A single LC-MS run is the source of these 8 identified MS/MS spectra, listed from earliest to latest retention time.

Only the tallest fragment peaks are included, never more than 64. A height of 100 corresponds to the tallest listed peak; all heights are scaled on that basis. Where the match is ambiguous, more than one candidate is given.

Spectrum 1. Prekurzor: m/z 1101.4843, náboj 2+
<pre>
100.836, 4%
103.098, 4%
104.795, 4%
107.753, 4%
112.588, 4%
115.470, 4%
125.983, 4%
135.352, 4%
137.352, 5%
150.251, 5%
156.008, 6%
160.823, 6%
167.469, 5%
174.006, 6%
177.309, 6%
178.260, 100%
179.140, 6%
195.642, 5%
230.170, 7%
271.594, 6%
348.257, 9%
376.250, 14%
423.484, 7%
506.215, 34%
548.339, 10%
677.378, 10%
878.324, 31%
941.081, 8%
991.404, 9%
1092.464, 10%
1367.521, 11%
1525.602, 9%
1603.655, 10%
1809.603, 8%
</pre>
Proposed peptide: (+304.21)-ATAESASEC(+57.02)LPC(+57.02)DC(+57.02)NGR (probable, 90%)
Explained intensity: 39%
From protein: Laminin subunit gamma-1 (Lamc1, F8VQJ3)
Species: Mus musculus
Labelled peaks:
<pre>
100.836, 4% (?)
103.098, 4% (?)
104.795, 4% (?)
107.753, 4% (?)
112.588, 4% (?)
115.470, 4% (?)
125.983, 4% (?)
135.352, 4% (?)
137.352, 5% (?)
150.251, 5% (?)
156.008, 6% (?)
160.823, 6% (?)
167.469, 5% (?)
174.006, 6% (?)
177.309, 6% (?)
178.260, 100% (?)
179.140, 6% (?)
195.642, 5% (?)
230.170, 7% (?)
271.594, 6% (?)
348.257, 9% (a1)
376.250, 14% (b1)
423.484, 7% (?)
506.215, 34% (y4)
548.339, 10% (b3)
677.378, 10% (b4)
878.324, 31% (y7)
941.081, 8% (?)
991.404, 9% (y8)
1092.464, 10% (precursor-H2O^2)
1367.521, 11% (y11)
1525.602, 9% (y13)
1603.655, 10% (?)
1809.603, 8% (?)
</pre>

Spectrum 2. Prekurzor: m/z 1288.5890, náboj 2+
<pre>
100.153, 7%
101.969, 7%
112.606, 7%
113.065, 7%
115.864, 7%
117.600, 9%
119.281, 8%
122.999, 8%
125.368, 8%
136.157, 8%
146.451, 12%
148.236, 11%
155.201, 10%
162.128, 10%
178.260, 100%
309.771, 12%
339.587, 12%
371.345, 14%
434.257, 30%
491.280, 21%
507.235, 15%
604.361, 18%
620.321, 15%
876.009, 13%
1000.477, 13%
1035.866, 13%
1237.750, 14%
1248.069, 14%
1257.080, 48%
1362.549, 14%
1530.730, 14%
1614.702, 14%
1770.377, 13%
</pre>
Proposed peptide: (+304.21)-EGIC(+57.02)GSC(+57.02)AM(+15.99)NINGGNTLAC(+57.02)TR (probable, 90%)
Explained intensity: 19%
From protein: Succinate dehydrogenase [ubiquinone] iron-sulfur subunit, mitochondrial (Sdhb, Q9CQA3)
Species: Mus musculus
Labelled peaks:
<pre>
100.153, 7% (?)
101.969, 7% (?)
112.606, 7% (?)
113.065, 7% (?)
115.864, 7% (?)
117.600, 9% (?)
119.281, 8% (?)
122.999, 8% (?)
125.368, 8% (?)
136.157, 8% (?)
146.451, 12% (?)
148.236, 11% (?)
155.201, 10% (?)
162.128, 10% (?)
178.260, 100% (?)
309.771, 12% (?)
339.587, 12% (?)
371.345, 14% (?)
434.257, 30% (b1)
491.280, 21% (b2)
507.235, 15% (y4)
604.361, 18% (b3)
620.321, 15% (y5)
876.009, 13% (?)
1000.477, 13% (?)
1035.866, 13% (?)
1237.750, 14% (?)
1248.069, 14% (?)
1257.080, 48% (?)
1362.549, 14% (?)
1530.730, 14% (?)
1614.702, 14% (?)
1770.377, 13% (?)
</pre>

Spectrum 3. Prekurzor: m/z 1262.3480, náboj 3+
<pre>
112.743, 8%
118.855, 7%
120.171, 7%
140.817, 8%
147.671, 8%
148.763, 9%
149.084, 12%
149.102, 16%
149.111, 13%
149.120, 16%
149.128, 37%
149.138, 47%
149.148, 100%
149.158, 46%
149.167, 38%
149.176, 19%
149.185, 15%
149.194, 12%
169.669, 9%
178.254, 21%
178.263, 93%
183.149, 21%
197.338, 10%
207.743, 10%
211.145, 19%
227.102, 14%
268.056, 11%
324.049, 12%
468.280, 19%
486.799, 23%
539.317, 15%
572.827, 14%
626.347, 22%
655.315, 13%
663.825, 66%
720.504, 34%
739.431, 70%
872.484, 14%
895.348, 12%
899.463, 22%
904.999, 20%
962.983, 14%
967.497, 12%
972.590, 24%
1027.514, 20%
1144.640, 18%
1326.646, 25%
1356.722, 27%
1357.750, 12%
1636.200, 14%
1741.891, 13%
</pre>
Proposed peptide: (+304.21)-YASIC(+57.02)QQNGIVPIVEPEILPDGDHDLK(+304.21)R (probable, 90%)
Explained intensity: 30%
Labelled peaks:
<pre>
112.743, 8% (?)
118.855, 7% (?)
120.171, 7% (?)
140.817, 8% (?)
147.671, 8% (?)
148.763, 9% (?)
149.084, 12% (?)
149.102, 16% (?)
149.111, 13% (?)
149.120, 16% (?)
149.128, 37% (?)
149.138, 47% (?)
149.148, 100% (?)
149.158, 46% (?)
149.167, 38% (?)
149.176, 19% (?)
149.185, 15% (?)
149.194, 12% (?)
169.669, 9% (?)
178.254, 21% (?)
178.263, 93% (?)
183.149, 21% (?)
197.338, 10% (?)
207.743, 10% (?)
211.145, 19% (?)
227.102, 14% (?)
268.056, 11% (?)
324.049, 12% (?)
468.280, 19% (b1)
486.799, 23% (y5^2)
539.317, 15% (b2)
572.827, 14% (y7^2)
626.347, 22% (b3)
655.315, 13% (?)
663.825, 66% (?)
720.504, 34% (y3)
739.431, 70% (b4)
872.484, 14% (?)
895.348, 12% (?)
899.463, 22% (b5)
904.999, 20% (y13^2)
962.983, 14% (?)
967.497, 12% (?)
972.590, 24% (y5)
1027.514, 20% (b6)
1144.640, 18% (y7)
1326.646, 25% (b9)
1356.722, 27% (y9)
1357.750, 12% (?)
1636.200, 14% (?)
1741.891, 13% (?)
</pre>

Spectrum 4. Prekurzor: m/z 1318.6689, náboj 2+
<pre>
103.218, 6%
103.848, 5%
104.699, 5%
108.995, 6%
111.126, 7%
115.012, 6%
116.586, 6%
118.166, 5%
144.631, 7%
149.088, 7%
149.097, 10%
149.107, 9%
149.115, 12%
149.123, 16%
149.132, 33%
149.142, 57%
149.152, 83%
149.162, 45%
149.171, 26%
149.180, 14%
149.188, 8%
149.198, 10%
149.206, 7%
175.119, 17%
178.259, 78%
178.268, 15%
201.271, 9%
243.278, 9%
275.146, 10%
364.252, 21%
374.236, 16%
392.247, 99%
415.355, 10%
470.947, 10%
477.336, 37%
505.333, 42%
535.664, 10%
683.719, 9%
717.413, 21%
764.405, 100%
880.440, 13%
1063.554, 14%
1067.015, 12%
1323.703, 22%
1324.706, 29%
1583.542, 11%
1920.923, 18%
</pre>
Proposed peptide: (+304.21)-SIPDGTEHGDFLALDLGGTNFR (probable, 90%)
Explained intensity: 39%
From protein: Hexokinase-1 (Hk1, P17710)
Species: Mus musculus
Labelled peaks:
<pre>
103.218, 6% (?)
103.848, 5% (?)
104.699, 5% (?)
108.995, 6% (?)
111.126, 7% (?)
115.012, 6% (?)
116.586, 6% (?)
118.166, 5% (?)
144.631, 7% (?)
149.088, 7% (?)
149.097, 10% (?)
149.107, 9% (?)
149.115, 12% (?)
149.123, 16% (?)
149.132, 33% (?)
149.142, 57% (?)
149.152, 83% (?)
149.162, 45% (?)
149.171, 26% (?)
149.180, 14% (?)
149.188, 8% (?)
149.198, 10% (?)
149.206, 7% (?)
175.119, 17% (y1)
178.259, 78% (?)
178.268, 15% (?)
201.271, 9% (?)
243.278, 9% (?)
275.146, 10% (?)
364.252, 21% (a1)
374.236, 16% (?)
392.247, 99% (b1)
415.355, 10% (?)
470.947, 10% (?)
477.336, 37% (a2)
505.333, 42% (b2)
535.664, 10% (?)
683.719, 9% (?)
717.413, 21% (b4)
764.405, 100% (y7)
880.440, 13% (?)
1063.554, 14% (y10)
1067.015, 12% (?)
1323.703, 22% (y12)
1324.706, 29% (y12 M+1)
1583.542, 11% (?)
1920.923, 18% (?)
</pre>

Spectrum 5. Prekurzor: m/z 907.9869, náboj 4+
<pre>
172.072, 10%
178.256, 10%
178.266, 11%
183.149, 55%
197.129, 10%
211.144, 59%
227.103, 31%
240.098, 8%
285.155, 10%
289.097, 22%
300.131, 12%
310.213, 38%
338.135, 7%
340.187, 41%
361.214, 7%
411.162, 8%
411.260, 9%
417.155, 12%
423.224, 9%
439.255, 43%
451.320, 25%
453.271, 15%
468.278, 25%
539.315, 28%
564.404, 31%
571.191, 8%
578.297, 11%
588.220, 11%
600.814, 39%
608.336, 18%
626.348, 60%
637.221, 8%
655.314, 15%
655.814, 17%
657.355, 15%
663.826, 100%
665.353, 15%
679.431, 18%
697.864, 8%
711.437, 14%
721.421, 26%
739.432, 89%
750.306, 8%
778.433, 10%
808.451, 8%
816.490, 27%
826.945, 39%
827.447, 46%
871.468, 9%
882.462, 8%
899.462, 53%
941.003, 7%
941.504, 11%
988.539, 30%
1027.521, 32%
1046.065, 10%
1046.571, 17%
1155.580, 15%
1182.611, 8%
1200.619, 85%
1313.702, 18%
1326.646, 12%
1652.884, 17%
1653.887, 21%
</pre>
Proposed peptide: (+304.21)-YASIC(+57.02)QQNGIVPIVEPEILPDGDHDLK(+304.21) (confident, 99%)
Explained intensity: 82%
Labelled peaks:
<pre>
172.072, 10% (int. NG)
178.256, 10% (?)
178.266, 11% (?)
183.149, 55% (int. PI-CO)
197.129, 10% (int. VP)
211.144, 59% (int. PI)
227.103, 31% (int. EP)
240.098, 8% (?)
285.155, 10% (int. NGI)
289.097, 22% (int. C(+57.02)Q)
300.131, 12% (int. QNG)
310.213, 38% (int. IVP)
338.135, 7% (?)
340.187, 41% (int. PEI)
361.214, 7% (?)
411.162, 8% (?)
411.260, 9% (?)
417.155, 12% (int. C(+57.02)QQ)
423.224, 9% (?)
439.255, 43% (int. PIVE)
451.320, 25% (y1)
453.271, 15% (int. PEIL)
468.278, 25% (b1)
539.315, 28% (b2)
564.404, 31% (y2)
571.191, 8% (?)
578.297, 11% (?)
588.220, 11% (?)
600.814, 39% (y8^2)
608.336, 18% (b3-H2O)
626.348, 60% (b3)
637.221, 8% (int. PDGDHD)
655.314, 15% (?)
655.814, 17% (?)
657.355, 15% (y9^2)
663.826, 100% (?)
665.353, 15% (int. PIVEPE)
679.431, 18% (y3)
697.864, 8% (?)
711.437, 14% (a4)
721.421, 26% (b4-H2O)
739.432, 89% (b4)
750.306, 8% (?)
778.433, 10% (?)
808.451, 8% (?)
816.490, 27% (y4)
826.945, 39% (y12^2)
827.447, 46% (y12^2 M+1)
871.468, 9% (a5)
882.462, 8% (y13-H2O^2)
899.462, 53% (b5)
941.003, 7% (y14^2)
941.504, 11% (y14^2 M+1)
988.539, 30% (y6)
1027.521, 32% (b6)
1046.065, 10% (y16^2)
1046.571, 17% (y16^2 M+1)
1155.580, 15% (b7)
1182.611, 8% (y8-H2O)
1200.619, 85% (y8)
1313.702, 18% (y9)
1326.646, 12% (b9)
1652.884, 17% (y12)
1653.887, 21% (y12 M+1)
</pre>

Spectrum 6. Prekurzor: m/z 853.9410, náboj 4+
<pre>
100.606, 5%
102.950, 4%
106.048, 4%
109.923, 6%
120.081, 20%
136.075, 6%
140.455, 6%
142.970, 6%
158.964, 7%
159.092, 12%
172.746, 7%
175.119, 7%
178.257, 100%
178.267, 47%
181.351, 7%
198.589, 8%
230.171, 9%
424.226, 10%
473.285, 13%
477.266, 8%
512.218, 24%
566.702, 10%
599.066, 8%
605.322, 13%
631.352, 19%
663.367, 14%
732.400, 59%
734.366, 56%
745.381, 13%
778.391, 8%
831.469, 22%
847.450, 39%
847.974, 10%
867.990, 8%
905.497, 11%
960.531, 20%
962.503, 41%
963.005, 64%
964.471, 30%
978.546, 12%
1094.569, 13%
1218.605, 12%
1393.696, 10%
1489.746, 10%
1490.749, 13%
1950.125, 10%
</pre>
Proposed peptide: (+304.21)-GDGAELIWDK(+304.21)DDPPAMDFVTSAANLR (probable, 90%)
Explained intensity: 60%
From protein: SUMO-activating enzyme subunit 2 (Uba2, Q9Z1F9)
Species: Mus musculus
Labelled peaks:
<pre>
100.606, 5% (?)
102.950, 4% (?)
106.048, 4% (?)
109.923, 6% (?)
120.081, 20% (Imm-F)
136.075, 6% (?)
140.455, 6% (?)
142.970, 6% (?)
158.964, 7% (?)
159.092, 12% (Imm-W)
172.746, 7% (?)
175.119, 7% (y1)
178.257, 100% (?)
178.267, 47% (?)
181.351, 7% (?)
198.589, 8% (?)
230.171, 9% (?)
424.226, 10% (?)
473.285, 13% (y4)
477.266, 8% (b2)
512.218, 24% (int. PPAMD)
566.702, 10% (?)
599.066, 8% (?)
605.322, 13% (b4)
631.352, 19% (y6)
663.367, 14% (int. DK(+304.21)D)
732.400, 59% (y7)
734.366, 56% (b5)
745.381, 13% (y14^2)
778.391, 8% (int. DK(+304.21)DD)
831.469, 22% (y8)
847.450, 39% (b6)
847.974, 10% (?)
867.990, 8% (?)
905.497, 11% (?)
960.531, 20% (b7)
962.503, 41% (b12^2)
963.005, 64% (b12^2 M+1)
964.471, 30% (?)
978.546, 12% (y9)
1094.569, 13% (?)
1218.605, 12% (y19-NH3^2)
1393.696, 10% (?)
1489.746, 10% (y14)
1490.749, 13% (y14 M+1)
1950.125, 10% (?)
</pre>

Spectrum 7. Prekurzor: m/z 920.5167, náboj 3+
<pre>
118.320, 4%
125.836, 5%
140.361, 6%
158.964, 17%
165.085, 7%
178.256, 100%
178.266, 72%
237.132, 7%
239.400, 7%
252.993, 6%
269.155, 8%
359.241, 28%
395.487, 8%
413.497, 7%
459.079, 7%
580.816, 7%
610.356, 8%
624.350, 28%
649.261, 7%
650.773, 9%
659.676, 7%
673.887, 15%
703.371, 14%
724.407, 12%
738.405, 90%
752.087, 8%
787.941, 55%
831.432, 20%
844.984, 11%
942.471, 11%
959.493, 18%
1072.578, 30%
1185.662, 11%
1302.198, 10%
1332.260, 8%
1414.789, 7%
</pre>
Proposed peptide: (+304.21)-ERVETLSQVEVILQQSAADIAR (probable, 90%)
Explained intensity: 47%
From protein: Laminin subunit beta-1 (Lamb1, P02469)
Species: Mus musculus
Labelled peaks:
<pre>
118.320, 4% (?)
125.836, 5% (?)
140.361, 6% (?)
158.964, 17% (?)
165.085, 7% (?)
178.256, 100% (?)
178.266, 72% (?)
237.132, 7% (?)
239.400, 7% (?)
252.993, 6% (?)
269.155, 8% (?)
359.241, 28% (y3)
395.487, 8% (?)
413.497, 7% (?)
459.079, 7% (?)
580.816, 7% (?)
610.356, 8% (?)
624.350, 28% (b8^2)
649.261, 7% (?)
650.773, 9% (?)
659.676, 7% (?)
673.887, 15% (b9^2)
703.371, 14% (y7)
724.407, 12% (?)
738.405, 90% (b10^2)
752.087, 8% (?)
787.941, 55% (b11^2)
831.432, 20% (y8)
844.984, 11% (?)
942.471, 11% (y9-NH3)
959.493, 18% (y9)
1072.578, 30% (y10)
1185.662, 11% (y11)
1302.198, 10% (?)
1332.260, 8% (?)
1414.789, 7% (?)
</pre>

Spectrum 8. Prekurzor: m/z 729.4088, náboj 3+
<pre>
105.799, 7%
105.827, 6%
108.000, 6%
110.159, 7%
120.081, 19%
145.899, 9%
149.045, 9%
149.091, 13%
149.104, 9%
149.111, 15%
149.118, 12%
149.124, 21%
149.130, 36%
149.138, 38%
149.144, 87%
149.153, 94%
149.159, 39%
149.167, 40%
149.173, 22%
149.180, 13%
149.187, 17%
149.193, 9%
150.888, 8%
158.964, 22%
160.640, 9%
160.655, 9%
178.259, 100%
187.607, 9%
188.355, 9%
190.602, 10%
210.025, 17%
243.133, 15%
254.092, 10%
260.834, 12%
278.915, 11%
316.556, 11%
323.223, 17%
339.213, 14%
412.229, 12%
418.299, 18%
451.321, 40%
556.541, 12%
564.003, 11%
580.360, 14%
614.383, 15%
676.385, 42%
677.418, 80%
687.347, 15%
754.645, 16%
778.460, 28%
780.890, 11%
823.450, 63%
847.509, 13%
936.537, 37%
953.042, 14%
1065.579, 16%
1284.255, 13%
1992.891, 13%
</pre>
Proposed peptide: (+304.21)-IEEFLEETLTPEK(+304.21) (confident, 99%)
Explained intensity: 29%
From protein: Chloride intracellular channel protein 5 (Clic5, Q8BXK9)
Species: Mus musculus
Labelled peaks:
<pre>
105.799, 7% (?)
105.827, 6% (?)
108.000, 6% (?)
110.159, 7% (?)
120.081, 19% (Imm-F)
145.899, 9% (?)
149.045, 9% (?)
149.091, 13% (?)
149.104, 9% (?)
149.111, 15% (?)
149.118, 12% (?)
149.124, 21% (?)
149.130, 36% (?)
149.138, 38% (?)
149.144, 87% (?)
149.153, 94% (?)
149.159, 39% (?)
149.167, 40% (?)
149.173, 22% (?)
149.180, 13% (?)
149.187, 17% (?)
149.193, 9% (?)
150.888, 8% (?)
158.964, 22% (?)
160.640, 9% (?)
160.655, 9% (?)
178.259, 100% (?)
187.607, 9% (?)
188.355, 9% (?)
190.602, 10% (?)
210.025, 17% (?)
243.133, 15% (?)
254.092, 10% (?)
260.834, 12% (?)
278.915, 11% (?)
316.556, 11% (?)
323.223, 17% (?)
339.213, 14% (y3^2)
412.229, 12% (?)
418.299, 18% (b1)
451.321, 40% (y1)
556.541, 12% (?)
564.003, 11% (?)
580.360, 14% (y2)
614.383, 15% (?)
676.385, 42% (b3)
677.418, 80% (y3)
687.347, 15% (?)
754.645, 16% (?)
778.460, 28% (y4)
780.890, 11% (?)
823.450, 63% (b4)
847.509, 13% (?)
936.537, 37% (b5)
953.042, 14% (?)
1065.579, 16% (b6)
1284.255, 13% (?)
1992.891, 13% (?)
</pre>

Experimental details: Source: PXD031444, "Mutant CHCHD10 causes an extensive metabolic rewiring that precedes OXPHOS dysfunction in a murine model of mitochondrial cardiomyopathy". Source organism: Mus musculus. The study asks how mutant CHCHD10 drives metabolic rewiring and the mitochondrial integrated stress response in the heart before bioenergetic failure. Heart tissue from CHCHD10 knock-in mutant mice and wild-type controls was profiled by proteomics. The sample: material: heart. The digest was prepared with trypsin. Spectra were recorded on Orbitrap Fusion Lumos using HCD fragmentation.